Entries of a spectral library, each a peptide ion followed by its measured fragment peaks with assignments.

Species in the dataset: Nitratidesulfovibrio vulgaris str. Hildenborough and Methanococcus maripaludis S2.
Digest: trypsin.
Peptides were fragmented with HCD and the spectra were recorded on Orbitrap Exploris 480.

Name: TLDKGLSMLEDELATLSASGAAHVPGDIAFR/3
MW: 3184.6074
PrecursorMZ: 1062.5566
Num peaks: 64
104.05 10 immonium M
110.07 18 immonium H
118.10 10
120.08 31 immonium F
129.10 60
136.08 23
159.09 17
175.12 26 y1
183.15 11
185.17 12
187.15 11 a2
212.10 10
215.14 20 b2
228.13 12
240.14 12
244.13 22 internal DK
506.31 12 y4
515.29 12 b5
628.37 11 b6
649.35 10 y13^2
728.38 17 y15^2
775.41 100 y7
874.48 26 y8
895.44 10
916.45 11
949.51 10
953.50 11
955.53 10
973.49 10
980.52 11
991.18 10
1011.54 32 y9
1034.55 10
1035.56 14
1047.57 10
1048.56 11
1053.55 19
1054.03 13
1056.53 30 p-H2O^3
1057.17 10
1057.55 12
1059.54 10
1075.58 13
1082.58 15 y10
1089.58 10
1114.58 18
1156.59 16 b23^2
1170.59 24 y23^2
1171.12 14
1206.11 19 b24^2
1206.62 22
1210.65 17 y12
1211.62 15
1224.64 13
1236.13 16 y24^2
1279.65 32 y25^2
1280.14 26
1295.67 19
1297.69 14 y13
1307.63 11
1332.64 12 b12
1355.73 11
1364.68 25 y27^2
1455.75 19 y15
Probability correct: 0.90

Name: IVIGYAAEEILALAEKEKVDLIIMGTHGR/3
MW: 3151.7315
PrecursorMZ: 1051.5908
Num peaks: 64
129.10 15
136.08 24 immonium Y
185.17 93 a2
193.10 18 internal GY-CO
213.16 100 b2
221.09 11 internal GY
270.18 6 internal VIG
292.13 8 internal GYA
326.25 10 b3
331.20 7
334.18 22 internal IGY
363.16 7
383.27 19 b4
405.21 9
433.25 15 internal VIGY
447.27 6
476.25 6
504.28 12
518.34 12 a5
527.27 20 y5
546.33 8 b5
575.32 8
617.37 8 b6
658.31 21 y6
734.34 11
771.40 27 y7
847.42 9
872.99 8
883.53 16
884.50 16 y8
899.00 12 y16^2
913.53 7
918.46 6
924.51 9
942.51 9
943.52 16
943.84 8
946.51 8 b9
955.54 15 y17^2
980.88 32 y27^3
991.05 24 y18^2
997.56 24 y9
998.58 10
999.05 18
1031.55 9
1042.57 28
1047.60 28 y19^2
1048.58 12
1081.51 6
1104.15 19 y20^2
1112.59 21 y10
1168.66 30 y21^2
1211.68 20 y11
1224.70 6 y22-NH3^2
1233.19 43 y22^2
1268.71 73 y23^2
1295.71 6 y24-NH3^2
1304.23 82 y24^2
1339.77 10 y12
1385.76 31 y25^2
1405.75 7 y26-NH3^2
1414.27 94 y26^2
1468.82 10 y13
1470.81 77 y27^2
Probability correct: 0.99

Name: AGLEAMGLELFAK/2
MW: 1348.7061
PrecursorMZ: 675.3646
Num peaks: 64
102.06 5 immonium E
104.05 6 immonium M
110.07 4
129.07 4 b2
129.10 6 y1-H2O
143.12 11 internal GL-CO
147.11 11 y1
159.09 9
171.11 17 internal GL
182.08 9
189.09 7
197.13 11
201.09 5 internal EA
215.14 10 internal LE-CO
218.15 15 y2
229.10 8
242.15 37 b3
243.13 17 internal LE
258.11 4
269.11 9
280.17 6
285.13 11
300.16 24 internal GLE
308.16 6
311.14 6
314.17 13 internal LEA
329.15 5
343.20 13 a4
353.18 8 b4-H2O
365.22 28 y3
371.14 6
371.19 30 b4
373.19 4 internal AMGL
396.23 5
397.21 9
409.21 7
413.24 8 internal GLEL
414.24 13 a5
431.20 6 internal MGLE
442.23 16 b5
478.30 20 y4
480.25 7
502.23 5
544.28 5
545.28 4
560.31 4
567.31 4
607.35 17 y5
615.32 5
631.34 7
666.35 5 p-H2O^2
680.35 11
681.36 13
720.44 13 y6
744.37 5
762.39 4
777.45 100 y7
866.45 4
867.43 13
908.49 71 y8
979.53 84 y9
1090.56 7 y10-H2O
1091.56 7 y10-H2O 13C
1108.57 47 y10
Probability correct: 0.99